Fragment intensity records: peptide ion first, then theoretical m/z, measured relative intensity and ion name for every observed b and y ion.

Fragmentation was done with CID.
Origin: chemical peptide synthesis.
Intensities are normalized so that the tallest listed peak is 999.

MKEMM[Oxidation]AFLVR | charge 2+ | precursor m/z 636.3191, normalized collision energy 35
260.143  142 <b2> / 274.187  62 <y2> / 303.192  28 <y5(2+)> / 334.134  2 <b5(2+)>
387.271  121 <y3> / 389.185  181 <b3> / 442.230  12 <y7(2+)> / 443.187  23 <b7(2+)>
499.729  23 <b8(2+)> / 520.226  97 <b4> / 534.340  118 <y4> / 549.263  27 <b9(2+)>
570.799  379 <y9(2+)> / 605.377  376 <y5> / 667.261  46 <b5> / 738.298  62 <b6>
752.412  195 <y6> / 883.453  489 <y7> / 885.367  98 <b7> / 998.451  68 <b8>
1012.495  999 <y8> / 1097.519  157 <b9> / 1140.590  37 <y9>

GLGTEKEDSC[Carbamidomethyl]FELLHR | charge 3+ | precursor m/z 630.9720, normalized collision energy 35
213.135  40 <y3(2+)> / 228.134  20 <b3> / 269.677  38 <y4(2+)> / 293.663  12 <b6(2+)>
312.178  214 <y2> / 329.182  93 <b4> / 334.198  44 <y5(2+)> / 358.185  24 <b7(2+)>
407.732  91 <y6(2+)> / 425.262  418 <y3> / 458.225  116 <b5> / 459.214  96 <b9(2+)>
487.747  115 <y7(2+)> / 531.263  303 <y8(2+)> / 538.346  561 <y4> / 539.229  759 <b10(2+)>
586.320  315 <b6> / 588.777  117 <y9(2+)> / 612.764  864 <b11(2+)> / 653.298  62 <y10(2+)>
667.389  365 <y5> / 677.285  148 <b12(2+)> / 715.362  70 <b7> / 717.346  266 <y11(2+)>
733.827  83 <b13(2+)> / 781.867  288 <y12(2+)> / 790.369  45 <b14(2+)> / 814.457  310 <y6>
830.389  207 <b8> / 832.391  148 <y13(2+)> / 858.898  127 <b15(2+)> / 860.902  999 <y14(2+)>
917.421  82 <b9> / 917.444  82 <y15(2+)> / 974.488  30 <y7> / 1061.520  38 <y8>
1077.452  261 <b10> / 1176.547  14 <y9> / 1224.520  29 <b11> / 1305.589  12 <y10>
1353.563  30 <b12> / 1466.647  11 <b13> / 1579.731  8 <b14>

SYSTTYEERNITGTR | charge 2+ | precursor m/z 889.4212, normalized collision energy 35
251.103  26 <b2> / 276.167  49 <y2> / 333.188  163 <y3> / 338.135  73 <b3>
409.236  341 <y7(2+)> / 434.236  400 <y4> / 439.182  19 <b4> / 473.757  714 <y8(2+)>
538.278  71 <y9(2+)> / 540.230  27 <b5> / 547.320  263 <y5> / 559.243  11 <b9(2+)>
616.265  89 <b10(2+)> / 619.810  217 <y10(2+)> / 661.363  999 <y6> / 670.334  239 <y11(2+)>
703.293  73 <b6> / 720.857  245 <y12(2+)> / 723.331  17 <b12(2+)> / 751.842  32 <b13(2+)>
764.374  351 <y13(2+)> / 802.365  78 <b14(2+)> / 817.464  551 <y7> / 832.336  94 <b7>
845.905  347 <y14(2+)> / 946.506  453 <y8> / 961.379  57 <b8> / 1075.549  77 <y9>
1117.480  384 <b9> / 1231.523  304 <b10> / 1238.612  47 <y10> / 1339.660  38 <y11>
1344.607  493 <b11> / 1440.708  20 <y12> / 1445.654  346 <b12> / 1502.676  149 <b13>
1527.740  7 <y13> / 1603.724  410 <b14>

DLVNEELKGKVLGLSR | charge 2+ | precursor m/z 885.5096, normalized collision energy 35
262.151  15 <y2> / 328.187  18 <b3> / 375.235  10 <y3> / 415.266  7 <y8(2+)>
432.257  116 <y4> / 442.230  16 <b4> / 471.251  11 <b8(2+)> / 479.314  9 <y9(2+)>
535.856  22 <y10(2+)> / 545.341  192 <y5> / 571.272  63 <b5> / 600.377  27 <y11(2+)>
613.343  4 <b11(2+)> / 644.409  236 <y6> / 664.898  81 <y12(2+)> / 698.396  17 <b13(2+)>
700.315  83 <b6> / 721.920  246 <y13(2+)> / 771.454  220 <y14(2+)> / 772.504  167 <y7>
798.454  22 <b15(2+)> / 813.399  90 <b7> / 827.996  946 <y15(2+)> / 829.525  999 <y8>
941.494  17 <b8> / 957.620  395 <y9> / 998.515  41 <b9> / 1070.704  282 <y10>
1126.610  66 <b10> / 1199.747  199 <y11> / 1225.679  55 <b11> / 1328.790  72 <y12>
1338.763  79 <b12> / 1395.784  15 <b13> / 1442.833  93 <y13> / 1508.868  27 <b14>
1541.901  11 <y14> / 1595.900  27 <b15>

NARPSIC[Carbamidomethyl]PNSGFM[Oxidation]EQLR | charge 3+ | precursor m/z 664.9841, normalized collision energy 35
273.156  2 <y4(2+)> / 288.203  46 <y2> / 320.182  12 <b6(2+)> / 342.188  66 <b3>
400.198  228 <b7(2+)> / 416.262  43 <y3> / 420.208  45 <y6(2+)> / 439.241  3 <b4>
448.718  42 <y7(2+)> / 448.724  42 <b8(2+)> / 492.234  95 <y8(2+)> / 505.745  120 <b9(2+)>
526.273  23 <b5> / 545.304  100 <y4> / 549.256  303 <y9(2+)> / 549.261  303 <b10(2+)>
577.772  115 <b11(2+)> / 597.782  999 <y10(2+)> / 639.357  225 <b6> / 651.306  150 <b12(2+)>
677.798  168 <y11(2+)> / 692.340  146 <y5> / 724.824  125 <b13(2+)> / 734.340  8 <y12(2+)>
777.856  4 <y13(2+)> / 789.345  84 <b14(2+)> / 799.388  626 <b7> / 826.382  121 <y14(2+)>
839.408  87 <y6> / 853.375  96 <b15(2+)> / 896.429  198 <y7> / 896.441  198 <b8>
909.917  186 <b16(2+)> / 939.951  3 <y16(2+)> / 983.461  124 <y8> / 1010.484  57 <b9>
1097.504  44 <y9> / 1097.516  44 <b10> / 1154.537  17 <b11> / 1194.557  157 <y10>
1301.606  2 <b12> / 1354.588  1 <y11>

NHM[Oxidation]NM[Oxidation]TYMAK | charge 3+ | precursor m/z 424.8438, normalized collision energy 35
147.113  138 <y1> / 175.099  284 <y3(2+)> / 200.076  26 <b3(2+)> / 218.150  74 <y2>
252.109  42 <b2> / 256.630  216 <y4(2+)> / 257.097  216 <b4(2+)> / 307.154  118 <y5(2+)>
330.615  741 <b5(2+)> / 349.190  285 <y3> / 380.672  509 <y6(2+)> / 381.139  999 <b6(2+)>
437.694  66 <y7(2+)> / 462.671  153 <b7(2+)> / 511.211  149 <y8(2+)> / 512.254  482 <y4>
513.187  542 <b4> / 528.191  159 <b8(2+)> / 563.709  637 <b9(2+)> / 613.301  628 <y5>
660.223  75 <b5> / 761.271  35 <b6> / 924.334  7 <b7> / 1055.374  8 <b8>

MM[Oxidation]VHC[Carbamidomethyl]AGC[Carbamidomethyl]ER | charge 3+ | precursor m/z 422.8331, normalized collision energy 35
175.119  63 <y1> / 258.109  13 <b4(2+)> / 261.110  20 <y4(2+)> / 279.083  96 <b2>
296.629  17 <y5(2+)> / 304.162  31 <y2> / 338.124  56 <b5(2+)> / 373.643  62 <b6(2+)>
376.644  141 <y6(2+)> / 378.152  28 <b3> / 402.154  354 <b7(2+)> / 445.174  109 <y7(2+)>
464.192  39 <y3> / 482.169  20 <b8(2+)> / 494.708  999 <y8(2+)> / 515.211  82 <b4>
521.214  222 <y4> / 546.690  61 <b9(2+)> / 568.226  500 <y9(2+)> / 592.251  41 <y5>
675.241  4 <b5> / 746.278  7 <b6> / 752.281  32 <y6> / 803.300  4 <b7>
889.340  3 <y7> / 963.330  1 <b8> / 988.409  2 <y8>